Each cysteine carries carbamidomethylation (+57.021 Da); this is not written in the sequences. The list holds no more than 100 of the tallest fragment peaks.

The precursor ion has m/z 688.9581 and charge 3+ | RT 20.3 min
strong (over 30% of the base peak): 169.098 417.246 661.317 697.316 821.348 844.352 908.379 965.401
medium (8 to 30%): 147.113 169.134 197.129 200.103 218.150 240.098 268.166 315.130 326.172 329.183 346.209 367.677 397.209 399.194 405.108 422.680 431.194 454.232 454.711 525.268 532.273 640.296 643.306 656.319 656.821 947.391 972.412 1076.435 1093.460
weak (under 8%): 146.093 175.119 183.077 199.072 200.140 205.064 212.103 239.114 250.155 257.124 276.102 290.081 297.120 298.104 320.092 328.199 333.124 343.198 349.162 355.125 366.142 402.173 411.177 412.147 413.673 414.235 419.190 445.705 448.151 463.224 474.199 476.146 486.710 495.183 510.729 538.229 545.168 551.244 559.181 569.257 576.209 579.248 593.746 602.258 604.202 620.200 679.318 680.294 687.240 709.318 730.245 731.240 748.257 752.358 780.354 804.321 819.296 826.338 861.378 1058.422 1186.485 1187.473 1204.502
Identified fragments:
* 147.113 = y1 +K
* 218.150 = y2 +A
* 346.209 = y3 +Q
* 417.246 = y4 +A
* 532.273 = y5 +D
* 661.317 = y6 +E
* 821.348 = y7 +C
* 411.177 = y7^2
* 908.379 = y8 +S
* 965.401 = y9 +G
* 1093.460 = y10 +Q
* 169.098 = b2 +AP
* 268.166 = b3 +V
* 397.209 = b4 +E
* 525.268 = b5 +Q
* 640.296 = b6 +D
* 697.316 = b7 +G
* 844.352 = b8 +M[+15.9949]
* 972.412 = b9 +Q
* 200.140 = y2-H2O
* 328.199 = y3-H2O
* 329.183 = y3-NH3
* 643.306 = y6-H2O
* 804.321 = y7-NH3
* 402.173 = y7-H2O^2
* 947.391 = y9-H2O
* 474.199 = y9-H2O^2
* 1076.435 = y10-NH3
* 538.229 = y10-H2O^2
* 1204.502 = y11-NH3
* 602.258 = y11-H2O^2
* 250.155 = b3-H2O
* 680.294 = b7-NH3
* 780.354 = b8-CH4SO
* 826.338 = b8-H2O
* 169.134 = internal-PV-CO
* 197.129 = internal-PV
* 200.103 = internal-AQ
* 205.064 = internal-GM[+15.9949]
* 257.124 = internal-QQ
* 276.102 = internal-M[+15.9949]Q
* 290.081 = internal-CE
* 315.130 = internal-DAQ
* 320.092 = internal-DGM[+15.9949]
* 326.172 = internal-PVE
* 333.124 = internal-GM[+15.9949]Q
* 405.108 = internal-CED
* 448.151 = internal-QDGM[+15.9949]
* 454.232 = internal-PVEQ
* 476.146 = internal-CEDA
* 569.257 = internal-PVEQD
Best hit: APVEQDGM[+15.9949]QQGSCEDAQAK [0.98]
Chemical formula: C80H129N25O35S2
Precursor mass error: +0.0 ppm
Species: Sparus aurata
Observed mass: 2063.852 Da
Cleavage: one end was not made by the enzyme

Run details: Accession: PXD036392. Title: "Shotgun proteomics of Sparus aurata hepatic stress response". Sample source (organism): Sparus aurata. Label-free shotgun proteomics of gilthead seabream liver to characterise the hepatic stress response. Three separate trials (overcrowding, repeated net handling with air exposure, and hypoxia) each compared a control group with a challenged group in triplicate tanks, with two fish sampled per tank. The protease used was trypsin. MS used: Q Exactive.